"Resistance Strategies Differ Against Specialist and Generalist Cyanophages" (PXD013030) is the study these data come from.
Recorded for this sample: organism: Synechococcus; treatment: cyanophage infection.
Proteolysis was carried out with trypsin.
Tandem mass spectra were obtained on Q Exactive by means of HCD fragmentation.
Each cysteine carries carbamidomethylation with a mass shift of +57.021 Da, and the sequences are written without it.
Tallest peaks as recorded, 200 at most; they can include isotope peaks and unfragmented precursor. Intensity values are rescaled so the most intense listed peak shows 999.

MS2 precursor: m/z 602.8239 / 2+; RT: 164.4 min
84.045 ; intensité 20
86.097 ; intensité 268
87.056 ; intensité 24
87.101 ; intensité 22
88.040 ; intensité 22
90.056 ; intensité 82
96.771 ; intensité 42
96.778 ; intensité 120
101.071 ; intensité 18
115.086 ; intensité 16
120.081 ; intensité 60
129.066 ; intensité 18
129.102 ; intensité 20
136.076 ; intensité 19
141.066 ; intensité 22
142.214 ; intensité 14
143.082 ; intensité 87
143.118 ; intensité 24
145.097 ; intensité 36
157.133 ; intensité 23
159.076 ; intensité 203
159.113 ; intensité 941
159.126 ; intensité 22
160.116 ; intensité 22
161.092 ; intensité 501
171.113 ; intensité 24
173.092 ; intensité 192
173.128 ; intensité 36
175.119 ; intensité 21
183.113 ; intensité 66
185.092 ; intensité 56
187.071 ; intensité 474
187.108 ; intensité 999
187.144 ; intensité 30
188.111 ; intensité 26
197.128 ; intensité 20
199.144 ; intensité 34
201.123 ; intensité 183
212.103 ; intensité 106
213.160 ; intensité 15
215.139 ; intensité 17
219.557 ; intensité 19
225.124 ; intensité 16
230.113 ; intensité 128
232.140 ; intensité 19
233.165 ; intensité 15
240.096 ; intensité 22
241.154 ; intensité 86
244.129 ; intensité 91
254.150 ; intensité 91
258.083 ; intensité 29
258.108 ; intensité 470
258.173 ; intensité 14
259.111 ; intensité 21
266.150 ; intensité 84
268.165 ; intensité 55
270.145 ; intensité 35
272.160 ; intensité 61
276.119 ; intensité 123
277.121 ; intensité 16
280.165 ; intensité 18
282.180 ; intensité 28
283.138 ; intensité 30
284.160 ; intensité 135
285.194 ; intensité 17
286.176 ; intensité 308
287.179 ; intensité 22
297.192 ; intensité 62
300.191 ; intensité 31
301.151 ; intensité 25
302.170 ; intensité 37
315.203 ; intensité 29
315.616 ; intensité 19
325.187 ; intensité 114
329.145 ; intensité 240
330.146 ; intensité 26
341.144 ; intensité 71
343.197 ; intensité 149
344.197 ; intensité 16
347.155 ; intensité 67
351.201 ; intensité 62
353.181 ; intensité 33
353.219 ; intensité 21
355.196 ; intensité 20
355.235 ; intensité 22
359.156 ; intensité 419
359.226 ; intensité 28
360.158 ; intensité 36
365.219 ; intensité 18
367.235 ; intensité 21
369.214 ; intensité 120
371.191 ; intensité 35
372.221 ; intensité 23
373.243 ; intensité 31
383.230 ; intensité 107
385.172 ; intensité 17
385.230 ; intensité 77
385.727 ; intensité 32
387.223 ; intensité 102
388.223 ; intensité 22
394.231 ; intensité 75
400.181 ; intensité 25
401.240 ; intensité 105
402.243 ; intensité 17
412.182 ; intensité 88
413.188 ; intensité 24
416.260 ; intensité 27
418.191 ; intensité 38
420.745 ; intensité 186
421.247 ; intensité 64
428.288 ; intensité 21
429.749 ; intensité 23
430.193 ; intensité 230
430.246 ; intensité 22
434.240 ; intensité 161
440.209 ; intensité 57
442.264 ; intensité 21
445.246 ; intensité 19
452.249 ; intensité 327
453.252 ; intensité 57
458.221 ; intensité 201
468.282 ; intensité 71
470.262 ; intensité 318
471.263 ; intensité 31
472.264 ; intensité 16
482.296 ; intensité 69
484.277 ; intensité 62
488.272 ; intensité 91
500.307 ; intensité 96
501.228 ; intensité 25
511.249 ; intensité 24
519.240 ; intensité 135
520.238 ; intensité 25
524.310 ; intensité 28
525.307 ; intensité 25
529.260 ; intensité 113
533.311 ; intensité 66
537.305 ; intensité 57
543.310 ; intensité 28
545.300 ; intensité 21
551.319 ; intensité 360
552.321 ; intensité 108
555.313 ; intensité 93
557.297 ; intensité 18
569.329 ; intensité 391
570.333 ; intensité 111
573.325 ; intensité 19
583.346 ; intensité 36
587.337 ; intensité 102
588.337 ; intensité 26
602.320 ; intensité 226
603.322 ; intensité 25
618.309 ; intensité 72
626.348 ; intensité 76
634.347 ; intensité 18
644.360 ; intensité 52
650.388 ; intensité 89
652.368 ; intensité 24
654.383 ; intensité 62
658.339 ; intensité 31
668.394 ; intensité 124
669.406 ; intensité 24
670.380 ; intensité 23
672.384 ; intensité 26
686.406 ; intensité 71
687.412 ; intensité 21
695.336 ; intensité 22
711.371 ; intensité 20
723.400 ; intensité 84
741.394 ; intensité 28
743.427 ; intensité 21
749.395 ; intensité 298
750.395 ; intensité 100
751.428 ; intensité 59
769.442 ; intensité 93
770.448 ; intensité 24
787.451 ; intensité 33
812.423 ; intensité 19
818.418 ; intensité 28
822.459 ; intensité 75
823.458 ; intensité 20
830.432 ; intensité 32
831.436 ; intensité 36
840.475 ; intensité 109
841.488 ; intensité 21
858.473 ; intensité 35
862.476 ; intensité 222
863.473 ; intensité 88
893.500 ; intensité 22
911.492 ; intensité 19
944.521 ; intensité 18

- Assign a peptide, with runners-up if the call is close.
  SVVTTVVTAADAA 0.99

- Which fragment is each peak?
  y1	90.056
y2	161.092
y3	276.119
y4	347.155
y5	418.191
y6	519.240
y7	618.309
y9	818.418
b2	187.108
b3	286.176
b4	387.223
b5	488.272
b6	587.337
b7	686.406
b8	787.451
y2-H2O	143.082
y3-H2O	258.108
y4-H2O	329.145
y5-H2O	400.181
y6-H2O	501.228
b3-H2O	268.165
b4-H2O	369.214
b5-H2O	470.262
b6-H2O	569.329
b7-H2O	668.394
b8-H2O	769.442
b9-H2O	840.475
a2	159.113
a4	359.226
internal TA-CO	145.097
internal AD-CO	159.076
internal TA	173.092
internal VT-CO	173.128
internal VT-H2O	183.113
internal AD	187.071
internal VV	199.144
internal VT	201.123
internal TAA	244.129
internal VTA-H2O	254.150
internal VTA	272.160
internal VVT-H2O	282.180
internal VTT-H2O	284.160
internal VVT	300.191
internal VTT	302.170
internal VTAA	343.197
internal TAAD	359.156
internal VVTT	401.240
D immonium	88.040
a2 isotope	160.116
b2 isotope	188.111
y3-H2O isotope	259.111
y3 isotope	277.121
b3 isotope	287.179
y4-H2O isotope	330.146
internal TAAD isotope	360.158
b4 isotope	388.223
internal VVTT isotope	402.243
b5-H2O isotope	471.263
b5-H2O 2nd isotope	472.264
b6-H2O isotope	570.333
b6 isotope	588.337
b7 isotope	687.412
b8-H2O isotope	770.448

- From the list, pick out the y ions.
  y1, y2, y3, y4, y5, y6, y7 and y9.

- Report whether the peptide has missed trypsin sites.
  No missed cleavages.